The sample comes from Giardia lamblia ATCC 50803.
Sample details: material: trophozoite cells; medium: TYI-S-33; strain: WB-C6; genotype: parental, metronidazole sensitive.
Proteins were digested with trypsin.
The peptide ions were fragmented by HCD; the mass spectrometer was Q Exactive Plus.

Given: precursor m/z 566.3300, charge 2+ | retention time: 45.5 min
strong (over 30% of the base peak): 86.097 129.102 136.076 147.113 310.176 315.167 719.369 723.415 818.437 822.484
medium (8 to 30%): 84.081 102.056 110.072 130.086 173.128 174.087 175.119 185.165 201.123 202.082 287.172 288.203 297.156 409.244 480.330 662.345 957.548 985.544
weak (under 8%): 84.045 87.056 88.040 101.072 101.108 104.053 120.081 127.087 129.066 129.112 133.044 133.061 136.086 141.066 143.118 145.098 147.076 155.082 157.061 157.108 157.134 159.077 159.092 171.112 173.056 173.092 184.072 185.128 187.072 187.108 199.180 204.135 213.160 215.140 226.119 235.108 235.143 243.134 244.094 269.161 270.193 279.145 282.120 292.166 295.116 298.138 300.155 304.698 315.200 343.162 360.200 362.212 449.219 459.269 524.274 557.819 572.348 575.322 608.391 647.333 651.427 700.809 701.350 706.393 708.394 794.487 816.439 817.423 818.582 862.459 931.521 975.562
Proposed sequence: RLPIQDVYK 0.99
PTMs: none; Elemental formula: C52H86N14O14; Intensity explained: 54%; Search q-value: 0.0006; Specificity: one end was not made by the enzyme; Order not shown by the fragments: P3-I4
Matched peaks: 84.05 immonium Q-17; 84.08 immonium K-17; 86.10 immonium L/I; 88.04 immonium D; 101.07 immonium Q; 101.11 immonium K; 129.10 y1-18; 129.11 a1; 130.09 y1-17; 136.08 immonium Y; 147.11 y1; 244.09 internal-QD; 270.19 b2; 292.17 y2-18; 304.70 b5(2+); 310.18 y2; 343.16 internal-QDV; 362.21 b6(2+); 409.24 y3; 480.33 b4; 524.27 y4; 557.82 precursor-17(2+); 608.39 b5; 706.39 b6-17; 723.42 b6; 794.49 a7; 822.48 b7; 862.46 y7; 957.55 y8-18; 975.56 y8; 985.54 b8